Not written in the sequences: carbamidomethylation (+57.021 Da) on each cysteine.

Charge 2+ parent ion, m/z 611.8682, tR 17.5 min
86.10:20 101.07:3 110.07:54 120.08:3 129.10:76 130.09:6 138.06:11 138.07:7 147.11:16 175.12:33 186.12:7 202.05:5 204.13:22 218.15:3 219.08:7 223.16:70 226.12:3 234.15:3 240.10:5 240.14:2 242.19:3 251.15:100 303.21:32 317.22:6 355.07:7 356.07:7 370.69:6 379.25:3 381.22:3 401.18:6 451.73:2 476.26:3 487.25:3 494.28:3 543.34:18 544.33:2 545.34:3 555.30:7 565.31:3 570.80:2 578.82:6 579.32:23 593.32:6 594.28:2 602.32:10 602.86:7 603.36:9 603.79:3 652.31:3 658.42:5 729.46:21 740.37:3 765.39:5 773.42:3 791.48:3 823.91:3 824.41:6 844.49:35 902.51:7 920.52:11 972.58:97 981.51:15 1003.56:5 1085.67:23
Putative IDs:
1. HLKDALIEKR (near certain)
Mods: none | Molecular formula: C54H95N17O15 | Theoretical neutral mass: 1221.7194 Da | Matched intensity: 63% | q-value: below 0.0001 | Neutral mass: 1221.722 Da
Interpreted peaks: 251.15 [b2+]; 972.58 [y8+]; 223.16 [a2+]; 110.07 [H immonium]; 844.49 [y7+]; 175.12 [y1+]; 303.21 [y2+]; 1085.67 [y9+]; 729.46 [y6+]; 86.10 [L/I immonium]; 543.34 [y9++]; 920.52 [b8+]; 603.36 [prec-NH3++]; 602.86 [prec-H2O++]; 902.51 [b8-H2O+]; 658.42 [y5+]; 494.28 [b4+]; 545.34 [y4+]; 242.19 [internal LK]; 379.25 [b3+]; 565.31 [b5+]; 791.48 [b7+]; 476.26 [b4-H2O+]

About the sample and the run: Species of origin: Nasonia vitripennis. The proteins had been digested by trypsin. Which instrument? Q Exactive HF.